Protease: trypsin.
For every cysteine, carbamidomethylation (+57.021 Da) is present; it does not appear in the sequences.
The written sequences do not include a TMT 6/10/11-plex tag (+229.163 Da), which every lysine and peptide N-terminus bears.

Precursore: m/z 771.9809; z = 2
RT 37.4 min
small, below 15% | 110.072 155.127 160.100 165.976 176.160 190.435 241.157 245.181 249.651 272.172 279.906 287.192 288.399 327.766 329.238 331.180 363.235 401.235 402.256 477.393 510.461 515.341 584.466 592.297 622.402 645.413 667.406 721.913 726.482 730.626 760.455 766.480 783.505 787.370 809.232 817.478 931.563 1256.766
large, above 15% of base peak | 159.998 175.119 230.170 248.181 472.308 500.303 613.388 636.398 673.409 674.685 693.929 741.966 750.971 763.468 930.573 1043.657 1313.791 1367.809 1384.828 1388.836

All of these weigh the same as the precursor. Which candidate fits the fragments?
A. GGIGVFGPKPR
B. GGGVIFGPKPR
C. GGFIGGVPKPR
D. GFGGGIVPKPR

The answer is GGGVIFGPKPR, option B.

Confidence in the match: 0.99
Explained peaks: y1 = 175.119 | cleaved tag = 230.170 | y2 = 272.172 | b1 = 287.192 | b3 = 401.235 | a4 = 472.308 | b4 = 500.303 | b5 = 613.388 | b9²⁺ = 636.398 | y4 = 726.482 | b6 = 760.455 | precursor-NH3²⁺ = 763.468 | y5-NH3 = 766.480 | y5 = 783.505 | b7 = 817.478 | y6 = 930.573 | y7 = 1043.657 | y10 = 1256.766